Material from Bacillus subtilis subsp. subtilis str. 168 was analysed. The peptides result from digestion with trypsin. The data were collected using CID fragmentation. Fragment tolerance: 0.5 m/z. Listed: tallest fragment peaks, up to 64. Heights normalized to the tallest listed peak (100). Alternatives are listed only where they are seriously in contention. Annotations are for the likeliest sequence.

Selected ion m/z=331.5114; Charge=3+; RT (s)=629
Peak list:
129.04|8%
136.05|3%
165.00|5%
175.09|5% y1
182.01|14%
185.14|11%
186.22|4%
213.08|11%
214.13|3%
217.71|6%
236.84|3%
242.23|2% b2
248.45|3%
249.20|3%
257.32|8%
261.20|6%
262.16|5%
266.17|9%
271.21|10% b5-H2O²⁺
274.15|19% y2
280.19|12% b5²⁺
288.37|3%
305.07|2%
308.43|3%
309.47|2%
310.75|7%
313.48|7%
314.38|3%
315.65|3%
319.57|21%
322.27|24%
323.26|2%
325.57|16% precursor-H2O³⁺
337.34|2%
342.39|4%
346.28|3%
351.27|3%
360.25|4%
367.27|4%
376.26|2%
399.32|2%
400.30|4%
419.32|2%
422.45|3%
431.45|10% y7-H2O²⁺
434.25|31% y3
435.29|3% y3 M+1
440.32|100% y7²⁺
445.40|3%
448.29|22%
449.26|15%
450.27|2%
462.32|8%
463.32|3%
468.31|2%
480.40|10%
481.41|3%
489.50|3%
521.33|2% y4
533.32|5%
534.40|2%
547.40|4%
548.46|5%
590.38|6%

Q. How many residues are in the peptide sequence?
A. It has 8 residues.

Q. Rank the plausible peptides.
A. IKETSC(+57.02)VR - near certain

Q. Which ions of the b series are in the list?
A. b2 and b5.

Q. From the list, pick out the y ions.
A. y1, y2, y3, y4 and y7.

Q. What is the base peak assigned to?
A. mz=440.32; ion=y7²⁺; description=the last 7 residues (KETSCVR), charge 2+

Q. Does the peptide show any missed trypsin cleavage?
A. It contains 1, located after K2.